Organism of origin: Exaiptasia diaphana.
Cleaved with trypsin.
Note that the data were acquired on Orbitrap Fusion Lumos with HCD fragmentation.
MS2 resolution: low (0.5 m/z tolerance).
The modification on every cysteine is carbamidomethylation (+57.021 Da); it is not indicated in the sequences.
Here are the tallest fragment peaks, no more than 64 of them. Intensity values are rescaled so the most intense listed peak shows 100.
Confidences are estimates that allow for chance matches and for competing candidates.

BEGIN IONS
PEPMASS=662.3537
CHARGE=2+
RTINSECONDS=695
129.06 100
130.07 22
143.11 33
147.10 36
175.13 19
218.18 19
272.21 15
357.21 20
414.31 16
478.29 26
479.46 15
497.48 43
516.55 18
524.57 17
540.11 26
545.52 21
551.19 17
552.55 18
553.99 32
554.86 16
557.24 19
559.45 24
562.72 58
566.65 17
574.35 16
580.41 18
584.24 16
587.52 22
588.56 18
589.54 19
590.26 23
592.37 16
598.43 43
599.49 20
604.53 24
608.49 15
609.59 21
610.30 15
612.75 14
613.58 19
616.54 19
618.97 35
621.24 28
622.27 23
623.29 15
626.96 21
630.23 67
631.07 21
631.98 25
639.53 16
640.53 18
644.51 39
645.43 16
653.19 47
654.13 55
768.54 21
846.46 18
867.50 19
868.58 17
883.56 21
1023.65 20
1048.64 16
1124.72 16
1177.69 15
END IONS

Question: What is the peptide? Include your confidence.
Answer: KALQDGHENLAK
Assignment confidence: 99%
Other contenders: -

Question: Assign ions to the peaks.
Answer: 129.06 = y1-H2O, 562.72 = y10++, 653.19 = precursor-H2O++, 598.43 = y11++, 497.48 = b9++ or y9-H2O++, 147.10 = y1, 553.99 = b10++ or y10-H2O++, 883.56 = y8, 768.54 = y7, 557.24 = y5-NH3, 218.18 = y2, 589.54 = b11++ or y11-H2O++, 1124.72 = y10, 574.35 = y5, 1177.69 = b11

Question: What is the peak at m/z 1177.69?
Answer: That's b11 at m/z 1177.69, in other words the first 11 residues (KALQDGHENLA), charge 1+.